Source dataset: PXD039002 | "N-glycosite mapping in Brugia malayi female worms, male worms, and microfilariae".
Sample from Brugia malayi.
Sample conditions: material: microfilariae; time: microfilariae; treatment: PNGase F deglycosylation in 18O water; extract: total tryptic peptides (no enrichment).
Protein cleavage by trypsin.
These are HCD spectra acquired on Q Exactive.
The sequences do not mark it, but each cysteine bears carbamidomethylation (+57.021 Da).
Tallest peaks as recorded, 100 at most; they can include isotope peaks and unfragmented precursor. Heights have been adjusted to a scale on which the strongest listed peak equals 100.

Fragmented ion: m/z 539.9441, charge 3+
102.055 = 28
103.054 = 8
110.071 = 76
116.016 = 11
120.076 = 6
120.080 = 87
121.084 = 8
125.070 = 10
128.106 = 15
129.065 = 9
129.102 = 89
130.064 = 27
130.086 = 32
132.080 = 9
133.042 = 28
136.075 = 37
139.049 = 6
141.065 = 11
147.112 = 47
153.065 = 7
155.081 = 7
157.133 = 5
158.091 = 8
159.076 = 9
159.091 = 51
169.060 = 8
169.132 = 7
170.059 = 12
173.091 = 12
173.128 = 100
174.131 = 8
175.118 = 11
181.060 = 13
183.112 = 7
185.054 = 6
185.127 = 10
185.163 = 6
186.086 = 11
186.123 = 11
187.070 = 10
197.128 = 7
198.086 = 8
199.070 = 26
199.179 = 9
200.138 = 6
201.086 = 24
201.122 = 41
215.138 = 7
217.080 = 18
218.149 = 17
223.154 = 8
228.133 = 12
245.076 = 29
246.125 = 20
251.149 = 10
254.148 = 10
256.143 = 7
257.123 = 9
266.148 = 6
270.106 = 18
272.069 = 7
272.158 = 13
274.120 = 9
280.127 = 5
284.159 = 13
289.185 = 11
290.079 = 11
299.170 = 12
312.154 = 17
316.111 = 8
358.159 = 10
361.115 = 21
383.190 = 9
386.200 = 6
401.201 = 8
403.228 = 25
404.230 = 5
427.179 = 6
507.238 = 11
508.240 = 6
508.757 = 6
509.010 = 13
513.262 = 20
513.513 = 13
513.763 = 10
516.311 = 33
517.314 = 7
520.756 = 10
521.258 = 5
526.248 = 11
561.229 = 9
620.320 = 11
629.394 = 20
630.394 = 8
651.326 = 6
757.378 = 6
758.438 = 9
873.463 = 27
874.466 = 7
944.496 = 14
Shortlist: {"SIAECLADELINAAK": 0.99}
Explained intensity: 43% | Cleavages seen: 13 of 14 | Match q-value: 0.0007 | Protein match: 40S ribosomal protein S5, putative (bma-rps-5, A0A0K0J023) | Species: Brugia malayi | Neutral mass: 1616.810 Da
Labelled peaks:
| m/z | ion |
|---|---|
| 102.055 | immonium E |
| 129.102 | y1-H2O |
| 130.086 | y1-NH3 |
| 133.042 | immonium C(cam) |
| 147.112 | y1 |
| 173.128 | a2 |
| 174.131 | a2 13C |
| 183.112 | b2-H2O |
| 200.138 | y2-H2O |
| 201.122 | b2 |
| 218.149 | y2 |
| 254.148 | b3-H2O |
| 257.123 | int NAA |
| 272.158 | b3 |
| 289.185 | y3 |
| 299.170 | int INA |
| 316.111 | int ADE |
| 358.159 | int DEL |
| 361.115 | int AEC |
| 383.190 | b4-H2O |
| 386.200 | y4-NH3 |
| 401.201 | b4 |
| 403.228 | y4 |
| 404.230 | y4 13C |
| 516.311 | y5 |
| 517.314 | y5 13C |
| 561.229 | b5 |
| 629.394 | y6 |
| 630.394 | y6 13C |
| 757.378 | y14-NH3++ |
| 758.438 | y7 |
| 873.463 | y8 |
| 874.466 | y8 13C |
| 944.496 | y9 |